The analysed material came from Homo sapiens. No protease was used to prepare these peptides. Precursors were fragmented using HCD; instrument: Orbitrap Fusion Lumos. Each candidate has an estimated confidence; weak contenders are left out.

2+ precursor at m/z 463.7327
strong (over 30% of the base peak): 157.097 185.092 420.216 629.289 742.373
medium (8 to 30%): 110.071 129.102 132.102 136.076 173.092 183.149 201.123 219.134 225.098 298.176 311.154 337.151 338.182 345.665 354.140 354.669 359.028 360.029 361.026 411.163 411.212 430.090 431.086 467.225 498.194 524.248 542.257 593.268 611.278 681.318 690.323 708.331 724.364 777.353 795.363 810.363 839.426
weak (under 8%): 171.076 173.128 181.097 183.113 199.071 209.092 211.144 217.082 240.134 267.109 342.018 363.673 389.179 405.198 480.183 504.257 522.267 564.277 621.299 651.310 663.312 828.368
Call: SPISHEGSL - almost certain, 99%
Share of listed intensity explained: 75%
Bond coverage: 8 of 8
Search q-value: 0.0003
Protein's organism: Homo sapiens
Neutral mass: 925.451 Da
Residues whose order the peaks leave open: none
Assigned peaks:
132.102: y1 +L
219.134: y2 +S
405.198: y4 +EG
542.257: y5 +H
629.289: y6 +S
742.373: y7 +I
839.426: y8 +P
420.216: y8++
185.092: b2 +SP
298.176: b3 +I
522.267: b5 +SH
651.310: b6 +E
708.331: b7 +G
354.669: b7++
795.363: b8 +S
201.123: y2-H2O
524.248: y5-H2O
611.278: y6-H2O
724.364: y7-H2O
411.212: y8-H2O++
504.257: b5-H2O
690.323: b7-H2O
345.665: b7-H2O++
777.353: b8-H2O
389.179: b8-H2O++
157.097: a2
183.149: internal PI-CO
211.144: internal PI
225.098: internal SH
267.109: internal HE
338.182: internal ISH
354.140: internal SHE
411.163: internal SHEG
467.225: internal ISHE
564.277: internal PISHE
621.299: internal PISHEG
110.071: imm H